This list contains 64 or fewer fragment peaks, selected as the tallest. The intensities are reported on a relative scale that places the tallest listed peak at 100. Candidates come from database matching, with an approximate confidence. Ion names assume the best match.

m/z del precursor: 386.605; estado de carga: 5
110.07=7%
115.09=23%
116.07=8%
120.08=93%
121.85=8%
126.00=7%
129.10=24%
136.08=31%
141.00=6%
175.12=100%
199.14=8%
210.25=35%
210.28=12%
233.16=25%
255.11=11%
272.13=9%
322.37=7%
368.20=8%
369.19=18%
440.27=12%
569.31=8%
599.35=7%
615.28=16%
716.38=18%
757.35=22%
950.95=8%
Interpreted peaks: y1 at 175.12; y3 at 440.27; y4 at 569.31; y5 at 716.38; b7 at 757.35; a2 at 115.09; internal RD at 272.13; imm. H at 110.07; imm. F at 120.08
Best candidate: AAVRDEDPVLFFEHKR (0.90)
Elemental formula: C87H133N25O25
Calculated mass: 1927.9904 Da
Explained intensity: 55%
Bonds covered: 5 of 15
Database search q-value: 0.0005
From protein: 2-oxoisovalerate dehydrogenase subunit beta (bfmBAB, P37941)
Protein's organism: Bacillus subtilis
Observed mass: 1927.989 Da

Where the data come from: Species sampled: Bacillus subtilis subsp. subtilis str. 168. Recorded for this sample: strain: 168. The digest was prepared with trypsin. Instrument of acquisition: Q Exactive.